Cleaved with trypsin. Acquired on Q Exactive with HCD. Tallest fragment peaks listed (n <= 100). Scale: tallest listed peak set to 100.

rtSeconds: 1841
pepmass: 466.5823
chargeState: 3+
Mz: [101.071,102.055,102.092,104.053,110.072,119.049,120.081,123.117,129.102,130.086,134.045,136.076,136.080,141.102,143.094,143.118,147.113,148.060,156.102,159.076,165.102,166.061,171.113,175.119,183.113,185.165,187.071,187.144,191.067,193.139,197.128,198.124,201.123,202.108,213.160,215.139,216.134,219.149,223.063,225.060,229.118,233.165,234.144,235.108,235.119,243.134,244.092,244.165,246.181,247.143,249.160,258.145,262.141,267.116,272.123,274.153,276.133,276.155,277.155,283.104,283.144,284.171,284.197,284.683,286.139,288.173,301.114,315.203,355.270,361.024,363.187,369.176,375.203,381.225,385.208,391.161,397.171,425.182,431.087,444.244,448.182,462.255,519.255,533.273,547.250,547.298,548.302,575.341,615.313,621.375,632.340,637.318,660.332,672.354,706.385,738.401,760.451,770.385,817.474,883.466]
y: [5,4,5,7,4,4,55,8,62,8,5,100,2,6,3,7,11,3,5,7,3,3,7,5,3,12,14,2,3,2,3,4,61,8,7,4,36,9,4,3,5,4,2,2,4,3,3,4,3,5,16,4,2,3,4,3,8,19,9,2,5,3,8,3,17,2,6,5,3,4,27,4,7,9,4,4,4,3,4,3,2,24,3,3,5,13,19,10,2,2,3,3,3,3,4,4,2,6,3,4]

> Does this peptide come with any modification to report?
No, none to report.

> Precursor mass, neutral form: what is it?
It comes to 1396.725 Da, via (m/z − 1.00728) × 3.

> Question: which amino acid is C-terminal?
Glutamate, written E.

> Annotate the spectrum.
101.07: imm Q; 102.06: imm E; 120.08: imm F; 136.08: imm Y; 148.06: y1; 219.15: a2; 247.14: b2; 258.15: y2-H2O; 276.16: y2; 286.14: internal-DGI; 288.17: y5^2; 301.11: internal-QDG; 315.20: internal-VSK; 363.19: y3; 375.20: b3; 391.16: internal-FQD; 444.24: y4-H2O; 448.18: internal-FQDG; 462.26: y4; 519.26: a5; 547.25: b5; 575.34: y5; 632.34: a6; 660.33: b6; 738.40: y6

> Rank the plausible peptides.
VFQDGIYLVSKE - firm

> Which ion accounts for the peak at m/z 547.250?
m/z 547.250, ion b5, the first 5 residues (VFQDG), charge 1+.

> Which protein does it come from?
Large ribosomal subunit protein uL6 (rpl6, O26127, Methanothermobacter thermautotrophicus), residues 166 to 177.